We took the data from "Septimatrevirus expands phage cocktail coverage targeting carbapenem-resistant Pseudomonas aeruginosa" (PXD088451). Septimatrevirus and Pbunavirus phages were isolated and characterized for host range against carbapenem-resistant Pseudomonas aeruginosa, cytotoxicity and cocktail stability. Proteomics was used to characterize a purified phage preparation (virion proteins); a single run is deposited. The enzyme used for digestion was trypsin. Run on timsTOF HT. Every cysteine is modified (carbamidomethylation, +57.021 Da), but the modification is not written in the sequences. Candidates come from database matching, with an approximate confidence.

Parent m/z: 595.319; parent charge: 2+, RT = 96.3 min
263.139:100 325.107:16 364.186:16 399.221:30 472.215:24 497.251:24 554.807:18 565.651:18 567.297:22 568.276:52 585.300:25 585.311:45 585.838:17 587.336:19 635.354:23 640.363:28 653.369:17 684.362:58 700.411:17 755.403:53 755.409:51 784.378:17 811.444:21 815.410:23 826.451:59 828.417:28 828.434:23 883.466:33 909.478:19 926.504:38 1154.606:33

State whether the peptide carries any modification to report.
Nope.

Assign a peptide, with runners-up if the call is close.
{"WGVELVAATPF": "near certain"}

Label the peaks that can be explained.
y2 (263.139); y3 (364.186); int GVEL (399.221); b4 (472.215); b5-H2O (567.297); b5 (585.300); b6 (684.362); y7-H2O (700.411); b7 (755.409); b8 (826.451); b9-H2O (909.478)

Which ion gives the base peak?
Assignment for m/z 263.139: y2, i.e. the last 2 residues (PF), charge 1+.